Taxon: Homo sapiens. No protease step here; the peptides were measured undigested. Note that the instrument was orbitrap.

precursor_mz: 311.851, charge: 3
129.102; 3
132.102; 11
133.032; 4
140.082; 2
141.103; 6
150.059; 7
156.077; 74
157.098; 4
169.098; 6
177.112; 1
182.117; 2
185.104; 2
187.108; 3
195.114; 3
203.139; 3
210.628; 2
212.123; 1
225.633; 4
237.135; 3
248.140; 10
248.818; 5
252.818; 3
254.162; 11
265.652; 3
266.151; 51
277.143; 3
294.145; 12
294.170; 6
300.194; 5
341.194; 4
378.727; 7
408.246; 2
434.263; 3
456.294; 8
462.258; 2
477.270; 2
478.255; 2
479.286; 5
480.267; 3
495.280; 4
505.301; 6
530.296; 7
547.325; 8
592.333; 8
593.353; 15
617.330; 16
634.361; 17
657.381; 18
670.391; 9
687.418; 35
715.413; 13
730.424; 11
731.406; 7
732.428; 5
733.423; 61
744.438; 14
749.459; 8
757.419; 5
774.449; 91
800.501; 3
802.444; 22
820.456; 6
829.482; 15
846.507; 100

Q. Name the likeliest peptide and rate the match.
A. SPRHRPAL
Posterior probability: 0.99

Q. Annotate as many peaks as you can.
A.
132.102 → y1
203.139 → y2
300.194 → y3
456.294 → y4
593.353 → y5
749.459 → y6
846.507 → y7
341.194 → b3
478.255 → b4
634.361 → b5
731.406 → b6
802.444 → b7
732.428 → y6-NH3
829.482 → y7-NH3
617.330 → b5-NH3
157.098 → a2
774.449 → a7
462.258 → HRPA internal
547.325 → PRHR internal
715.413 → PRHRPA internal

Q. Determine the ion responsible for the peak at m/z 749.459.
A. That peak, m/z 749.459, is y6: the last 6 residues (RHRPAL), charge 1+.

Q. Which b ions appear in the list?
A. b3, b4, b5, b6 and b7.

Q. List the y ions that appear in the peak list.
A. y1, y2, y3, y4, y5, y6 and y7.

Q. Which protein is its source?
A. G protein-regulated inducer of neurite outgrowth 3 (GPRIN3, Q6ZVF9), residues 32 to 39.